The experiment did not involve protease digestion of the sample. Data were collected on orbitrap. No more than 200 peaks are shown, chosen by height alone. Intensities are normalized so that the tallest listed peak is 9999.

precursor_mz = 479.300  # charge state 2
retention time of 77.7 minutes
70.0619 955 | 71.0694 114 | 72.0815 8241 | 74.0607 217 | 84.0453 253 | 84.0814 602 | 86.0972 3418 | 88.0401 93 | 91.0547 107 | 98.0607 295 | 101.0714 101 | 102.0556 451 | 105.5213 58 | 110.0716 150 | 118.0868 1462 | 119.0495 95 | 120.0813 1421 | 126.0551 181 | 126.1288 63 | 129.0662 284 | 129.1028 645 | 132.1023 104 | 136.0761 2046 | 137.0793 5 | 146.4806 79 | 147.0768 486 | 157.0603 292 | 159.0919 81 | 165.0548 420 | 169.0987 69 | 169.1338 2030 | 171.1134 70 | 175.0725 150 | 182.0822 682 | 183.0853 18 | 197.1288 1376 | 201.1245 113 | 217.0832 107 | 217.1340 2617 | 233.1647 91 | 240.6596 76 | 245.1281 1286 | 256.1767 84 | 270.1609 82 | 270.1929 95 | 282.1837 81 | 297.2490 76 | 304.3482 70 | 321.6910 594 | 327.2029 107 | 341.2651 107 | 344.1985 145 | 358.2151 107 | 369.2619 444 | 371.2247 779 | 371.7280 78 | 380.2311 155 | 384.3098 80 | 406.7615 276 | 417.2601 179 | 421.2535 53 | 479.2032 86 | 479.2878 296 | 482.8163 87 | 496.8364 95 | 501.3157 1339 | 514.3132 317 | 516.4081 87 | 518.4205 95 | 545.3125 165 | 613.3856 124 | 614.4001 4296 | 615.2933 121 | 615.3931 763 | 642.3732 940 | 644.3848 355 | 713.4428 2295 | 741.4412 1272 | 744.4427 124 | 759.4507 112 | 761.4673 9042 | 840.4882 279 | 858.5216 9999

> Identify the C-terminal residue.
That is valine (V).

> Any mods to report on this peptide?
No reportable modification.

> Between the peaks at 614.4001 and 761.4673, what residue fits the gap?
Spacing 147.0672 -> phenylalanine (F), residue mass 147.0684.

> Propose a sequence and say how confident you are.
VPFLRQVV [almost certain]

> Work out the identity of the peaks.
| m/z | ion |
|---|---|
| 858.52 | y7 |
| 761.47 | y6 |
| 72.08 | Imm-V |
| 614.40 | y5 |
| 86.10 | Imm-L/I |
| 217.13 | int. PF-CO |
| 713.44 | a6 |
| 169.13 | a2 |
| 118.09 | y1 |
| 120.08 | Imm-F |
| 197.13 | b2 |
| 501.32 | y4 |
| 245.13 | int. PF |
| 741.44 | b6 |
| 642.37 | int. PFLRQ |
| 371.22 | b6++ |
| 514.31 | int. PFLR |
| 84.05 | Imm-Q-NH3 |
| 417.26 | int. FLR |
| 344.20 | b3 |
| 613.39 | b5 |
| 744.44 | y6-NH3 |
| 358.22 | int. PFL |
| 327.20 | y3-H2O |
| 101.07 | Imm-Q |
| 270.19 | int. LR |
| 371.73 | b6++ isotope |
| 421.25 | y7-NH3++ |

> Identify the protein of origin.
Ribosomal RNA processing protein 36 homolog (RRP36, Q96EU6), residues 103 to 110.

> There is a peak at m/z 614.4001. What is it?
Peak at m/z 614.4001, assigned y5: the last 5 residues (LRQVV), charge 1+.

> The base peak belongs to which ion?
The signal at m/z 858.5216 corresponds to y7, namely the last 7 residues (PFLRQVV), charge 1+.

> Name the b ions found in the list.
b2, b3, b5 and b6.